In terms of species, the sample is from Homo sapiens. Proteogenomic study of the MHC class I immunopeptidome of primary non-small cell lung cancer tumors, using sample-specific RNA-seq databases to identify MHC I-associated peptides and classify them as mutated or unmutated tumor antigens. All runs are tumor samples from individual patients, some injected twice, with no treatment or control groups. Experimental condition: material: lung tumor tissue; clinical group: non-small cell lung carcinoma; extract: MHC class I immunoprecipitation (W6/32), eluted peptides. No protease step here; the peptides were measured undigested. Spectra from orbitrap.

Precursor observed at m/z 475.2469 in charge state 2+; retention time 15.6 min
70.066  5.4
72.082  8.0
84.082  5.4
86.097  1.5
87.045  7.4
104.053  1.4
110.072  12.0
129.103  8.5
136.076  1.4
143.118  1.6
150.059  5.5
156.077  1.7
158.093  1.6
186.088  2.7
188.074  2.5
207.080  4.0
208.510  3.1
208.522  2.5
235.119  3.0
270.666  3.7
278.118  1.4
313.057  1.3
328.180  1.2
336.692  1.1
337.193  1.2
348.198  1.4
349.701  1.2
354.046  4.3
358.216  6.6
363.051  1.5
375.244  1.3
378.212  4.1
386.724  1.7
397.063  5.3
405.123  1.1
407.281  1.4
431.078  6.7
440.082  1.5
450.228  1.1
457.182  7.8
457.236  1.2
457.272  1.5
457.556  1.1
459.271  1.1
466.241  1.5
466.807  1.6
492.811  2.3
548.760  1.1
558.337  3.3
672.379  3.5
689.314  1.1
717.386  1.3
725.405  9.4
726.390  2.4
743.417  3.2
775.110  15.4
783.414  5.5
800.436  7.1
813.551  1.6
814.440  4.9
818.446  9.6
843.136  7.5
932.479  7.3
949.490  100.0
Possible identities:
- SRSKVNAGM (99%)
PTMs: none
Calculated mass: 948.4811 Da
Precursor mass error: -1.9 ppm
Matched intensity: 51%
Cleavages seen: 5 of 8
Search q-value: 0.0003
From protein: Zinc finger MYM-type protein 2 (ZMYM2, Q9UBW7)
Neutral mass: 948.479 Da
Order not fixed by the main ion series: S1-K4
Fragment ions:
- 72.082: V immonium
- 84.082: K-NH3 immonium
- 104.053: M immonium
- 150.059: y1+
- 207.080: y2+
- 270.666: b5-H2O++
- 278.118: y3+
- 328.180: b6-NH3++
- 336.692: b6++
- 459.271: b4+
- 466.241: p-H2O++
- 558.337: b5+
- 672.379: b6+
- 725.405: b7-H2O+
- 726.390: b7-NH3+
- 743.417: b7+
- 783.414: b8-NH3+
- 800.436: b8+
- 949.490: p+